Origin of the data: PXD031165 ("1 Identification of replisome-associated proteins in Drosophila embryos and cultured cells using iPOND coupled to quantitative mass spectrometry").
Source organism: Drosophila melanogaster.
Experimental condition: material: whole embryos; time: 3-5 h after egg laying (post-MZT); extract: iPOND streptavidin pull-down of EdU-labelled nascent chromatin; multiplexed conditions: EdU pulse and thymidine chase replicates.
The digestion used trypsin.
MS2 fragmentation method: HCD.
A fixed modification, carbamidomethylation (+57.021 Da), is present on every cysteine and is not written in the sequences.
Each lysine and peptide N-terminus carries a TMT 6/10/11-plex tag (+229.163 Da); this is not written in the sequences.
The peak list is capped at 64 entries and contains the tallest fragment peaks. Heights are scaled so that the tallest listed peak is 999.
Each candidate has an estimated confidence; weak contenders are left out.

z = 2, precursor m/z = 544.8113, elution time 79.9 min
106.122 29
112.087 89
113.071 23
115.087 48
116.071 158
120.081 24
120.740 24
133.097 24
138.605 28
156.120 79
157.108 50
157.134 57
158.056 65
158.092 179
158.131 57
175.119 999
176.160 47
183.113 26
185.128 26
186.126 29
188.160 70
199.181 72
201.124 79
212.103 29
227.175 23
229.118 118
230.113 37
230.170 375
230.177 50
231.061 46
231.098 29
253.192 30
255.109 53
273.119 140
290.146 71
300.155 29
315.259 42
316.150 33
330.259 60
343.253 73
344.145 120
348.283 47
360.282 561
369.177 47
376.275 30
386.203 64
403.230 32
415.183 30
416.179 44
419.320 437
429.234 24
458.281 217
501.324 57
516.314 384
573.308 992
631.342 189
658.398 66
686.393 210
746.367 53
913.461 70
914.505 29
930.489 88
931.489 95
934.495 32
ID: LDDLLDR (70%); or IDDLLDR (30%)
Observed mass: 1087.608 Da
Matched peaks under the best match:
175.119  y1
290.146  y2
403.230  y3
516.314  y4
631.342  y5
746.367  y6
343.253  b1
458.281  b2
573.308  b3
686.393  b4
914.505  b6
157.108  y1-H2O
158.092  y1-NH3
273.119  y2-NH3
386.203  y3-NH3
315.259  a1
658.398  a4
199.181  LL-CO internal
201.124  DL-CO internal
227.175  LL internal
229.118  DL internal
231.061  DD internal
344.145  DDL internal
112.087  imm R-NH3
230.170  whole tag